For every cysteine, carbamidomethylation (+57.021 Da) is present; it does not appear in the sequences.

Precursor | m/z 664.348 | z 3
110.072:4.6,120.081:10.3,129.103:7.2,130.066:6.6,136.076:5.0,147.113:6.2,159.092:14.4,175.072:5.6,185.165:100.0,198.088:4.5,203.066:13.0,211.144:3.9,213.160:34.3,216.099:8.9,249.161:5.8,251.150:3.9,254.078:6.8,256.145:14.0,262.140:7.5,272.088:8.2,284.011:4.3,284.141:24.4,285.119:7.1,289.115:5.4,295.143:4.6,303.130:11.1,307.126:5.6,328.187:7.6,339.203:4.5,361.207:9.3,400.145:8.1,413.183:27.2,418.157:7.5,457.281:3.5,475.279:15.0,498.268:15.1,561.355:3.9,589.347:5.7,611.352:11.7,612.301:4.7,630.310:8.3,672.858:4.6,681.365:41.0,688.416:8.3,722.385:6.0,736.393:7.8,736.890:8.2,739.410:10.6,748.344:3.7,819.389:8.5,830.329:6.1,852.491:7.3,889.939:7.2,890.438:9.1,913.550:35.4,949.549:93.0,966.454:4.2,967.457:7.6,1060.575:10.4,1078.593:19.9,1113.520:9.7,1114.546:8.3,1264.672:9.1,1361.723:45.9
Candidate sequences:
#1 LVN[Deamidated]SSQPWEPLQLHVDK	probable, 95%
Molecular formula: C90H139N23O28; Share of listed intensity explained: 81%; Backbone bonds with an ion: 13 of 16; Source protein: Erythropoietin (EPO, P01588); Precursor neutral mass: 1990.022 Da
Fragment assignments: 185.165 a_2 | 949.549 y_8 | 1361.723 y_11 | 681.365 y_11^2+ | 213.160 b_2 | 413.183 PWE internal | 284.141 PW internal | 1078.593 y_9 | 498.268 y_4 | 475.279 y_8^2+ | 159.092 immonium W | 256.145 PW-CO internal | 203.066 N[Deamidated]S internal | 611.352 y_5 | 303.130 SSQ internal | 739.410 y_6 | 1060.575 y_9-H2O | 361.207 y_3 | 890.438 y_15^2+ iso1 | 1264.672 y_10 | 216.099 SQ internal | 630.310 b_6 | 688.416 PLQLHV internal | 736.890 y_12-H2O^2+ iso1 | 736.393 y_12-H2O^2+ | 328.187 b_3 | 262.140 y_2 | 418.157 N[Deamidated]SSQ internal | 852.491 y_7 | 889.939 y_15^2+ | 129.103 y_1-H2O | 285.119 SSQ-H2O internal | 147.113 y_1 | 722.385 y_6-NH3 | 589.347 PLQLH internal | 175.072 SS internal | 612.301 b_6-H2O | 110.072 immonium H | 672.858 y_11-NH3^2+ | 339.203 PLQ internal | 198.088 SQ-H2O internal | 211.144 PL internal | 251.150 LH internal

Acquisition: Source organism: Homo sapiens. Tandem mass spectra were obtained by HCD.